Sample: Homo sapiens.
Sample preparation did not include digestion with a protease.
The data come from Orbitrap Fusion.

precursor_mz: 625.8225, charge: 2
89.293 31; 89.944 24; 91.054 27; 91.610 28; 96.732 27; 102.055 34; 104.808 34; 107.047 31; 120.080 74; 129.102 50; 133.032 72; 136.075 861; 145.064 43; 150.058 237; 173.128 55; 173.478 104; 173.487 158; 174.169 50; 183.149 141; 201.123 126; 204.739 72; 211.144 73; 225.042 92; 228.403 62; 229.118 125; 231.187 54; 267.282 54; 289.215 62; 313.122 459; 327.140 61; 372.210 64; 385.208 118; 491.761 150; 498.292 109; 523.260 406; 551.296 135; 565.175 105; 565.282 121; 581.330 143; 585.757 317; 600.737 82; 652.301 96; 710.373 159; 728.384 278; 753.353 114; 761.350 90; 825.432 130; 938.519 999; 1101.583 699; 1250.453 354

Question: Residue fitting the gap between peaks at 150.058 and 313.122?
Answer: The gap amounts to 163.064; the matching residue is tyrosine (Y) at residue mass 163.063.

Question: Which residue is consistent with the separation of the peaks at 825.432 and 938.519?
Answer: The spacing of 113.087 matches leucine or isoleucine (L/I), whose residue mass is 113.084.

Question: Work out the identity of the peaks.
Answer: 150.058 = y1 +M, 313.122 = y2 +Y, 523.260 = y4 +PL, 652.301 = y5 +E, 753.353 = y6 +T, 385.208 = b4, 498.292 = b5 +I, 728.384 = b7 +TE, 825.432 = b8 +P, 938.519 = b9 +L, 1101.583 = b10 +Y, 581.330 = b6-H2O, 710.373 = b7-H2O, 129.102 = a2, 183.149 = PL-CO internal, 201.123 = ID-CO internal, 211.144 = PL internal, 229.118 = ID internal, 102.055 = imm(E), 136.075 = imm(Y)

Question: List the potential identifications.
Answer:
  VGIDITEPLYM, probability 99%

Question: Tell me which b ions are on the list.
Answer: b4, b5, b7, b8, b9 and b10.

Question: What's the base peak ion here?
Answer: The annotation at m/z 938.519 is b9, which stands for the first 9 residues (VGIDITEPL), charge 1+.